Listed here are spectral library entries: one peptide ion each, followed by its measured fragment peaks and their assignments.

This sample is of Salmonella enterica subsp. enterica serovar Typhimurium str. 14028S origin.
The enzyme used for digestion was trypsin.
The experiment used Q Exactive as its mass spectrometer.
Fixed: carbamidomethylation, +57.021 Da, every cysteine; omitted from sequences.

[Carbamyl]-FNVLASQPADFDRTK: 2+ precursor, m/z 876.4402
<peaks>
125.803[6]
143.854[8]
163.942[8]
191.082[12] b1
262.119[26]
305.124[54] b2
376.200[22] a3
404.192[86] b3
505.454[9]
517.278[33] b4
526.501[10]
588.315[12] b5
666.362[13] y5
728.300[13]
855.449[13]
867.928[12] p-NH3(2+)
949.476[100] y8
1164.570[61] y10
1235.603[75] y11
1282.149[16]
1348.678[18] y12
1349.662[24]
1752.882[49]
</peaks>
Estimated confidence: 0.90

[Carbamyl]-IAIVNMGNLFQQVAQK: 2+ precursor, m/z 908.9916
<peaks>
126.003[4]
129.102[11] a1
147.113[6] y1
157.097[17] b1
166.970[5]
184.681[5]
185.128[7] int. AI
203.858[6]
228.134[100] b2
237.199[11]
258.146[6] y2-NH3
275.171[8] y2
299.594[7]
313.224[18] a3
327.203[11] int. IVN
341.218[90] b3
346.210[38] y3
440.287[28] b4
445.275[13] y4
530.237[9]
573.338[14] y5
684.364[16] y6-NH3
701.395[14] y6
841.961[7]
848.464[32] y7
961.549[20] y8
969.507[16]
1132.614[72] y10
1263.671[14]
1337.407[11]
1377.697[59] y12
1459.738[17] y13-NH3
1476.751[35] y13
1477.789[15]
</peaks>
Estimated confidence: 0.85